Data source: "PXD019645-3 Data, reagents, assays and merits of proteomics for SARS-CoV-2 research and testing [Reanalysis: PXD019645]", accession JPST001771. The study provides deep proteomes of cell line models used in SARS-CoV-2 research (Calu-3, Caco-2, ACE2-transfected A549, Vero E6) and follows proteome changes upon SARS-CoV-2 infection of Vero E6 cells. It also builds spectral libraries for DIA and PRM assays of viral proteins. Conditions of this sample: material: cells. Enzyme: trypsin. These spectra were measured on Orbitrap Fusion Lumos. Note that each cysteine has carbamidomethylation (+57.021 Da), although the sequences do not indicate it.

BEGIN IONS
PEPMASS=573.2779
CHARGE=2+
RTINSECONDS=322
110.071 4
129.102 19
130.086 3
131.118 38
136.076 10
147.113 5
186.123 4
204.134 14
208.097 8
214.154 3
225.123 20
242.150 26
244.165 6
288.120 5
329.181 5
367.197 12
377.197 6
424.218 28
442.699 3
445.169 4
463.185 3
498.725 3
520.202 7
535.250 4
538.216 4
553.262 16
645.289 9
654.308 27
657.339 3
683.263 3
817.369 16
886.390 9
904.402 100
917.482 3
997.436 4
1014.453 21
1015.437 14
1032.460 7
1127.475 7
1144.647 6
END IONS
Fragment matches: 147.113 y1, 204.134 y2, 367.197 y3, 424.218 y4, 553.262 y5, 654.308 y6, 817.369 y7, 904.402 y8, 1032.460 y9, 242.150 b2, 329.181 b3, 129.102 y1-H2O, 130.086 y1-NH3, 186.123 y2-H2O, 535.250 y5-H2O, 886.390 y8-H2O, 1014.453 y9-H2O, 1015.437 y9-NH3, 225.123 b2-NH3, 214.154 a2, 288.120 int TEG, 136.076 immonium Y
Peptide matches:
- LQSYTEGYGK [99%]
Formula: C51H76N12O18; Mass error: +1.0 ppm; Share of listed intensity explained: 75%; Neutral mass: 1144.541 Da